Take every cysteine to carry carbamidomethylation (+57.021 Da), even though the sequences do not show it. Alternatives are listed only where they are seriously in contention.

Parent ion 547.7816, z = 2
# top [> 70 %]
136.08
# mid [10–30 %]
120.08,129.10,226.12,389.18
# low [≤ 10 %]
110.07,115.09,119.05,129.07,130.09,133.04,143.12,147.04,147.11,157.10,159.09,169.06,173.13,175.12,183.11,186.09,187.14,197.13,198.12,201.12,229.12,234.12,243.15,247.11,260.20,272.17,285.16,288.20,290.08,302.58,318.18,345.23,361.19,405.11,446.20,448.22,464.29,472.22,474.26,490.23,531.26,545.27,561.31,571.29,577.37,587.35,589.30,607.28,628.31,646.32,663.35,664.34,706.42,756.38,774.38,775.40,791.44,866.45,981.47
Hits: {"LDCEIGFLK": "very likely, 90%"}
Modifications: only the fixed ones
Molecular formula: C49H79N11O15S
Monoisotopic mass: 1093.5478 Da
Error: +0.8 ppm
Share of listed intensity explained: 22%
Cleavages seen: 7 of 8
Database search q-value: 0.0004
Organism: Tenebrio molitor
Observed mass: 1093.549 Da
Ions assigned:
- 129.10: y1-H2O
- 120.08: imm. F
- 201.12: a2
- 147.11: y1
- 464.29: y4
- 981.47: y8
- 866.45: y7
- 577.37: y5
- 133.04: imm. C(cam)
- 130.09: y1-NH3
- 229.12: b2
- 260.20: y2
- 706.42: y6

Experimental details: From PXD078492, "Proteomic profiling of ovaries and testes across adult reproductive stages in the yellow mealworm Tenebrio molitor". Sampled organism(s): Tenebrio molitor. Conditions of this sample: material: ovary; time: 1 days post-eclosion. The digest was prepared with trypsin. Instrument = Q Exactive HF; fragmentation = HCD.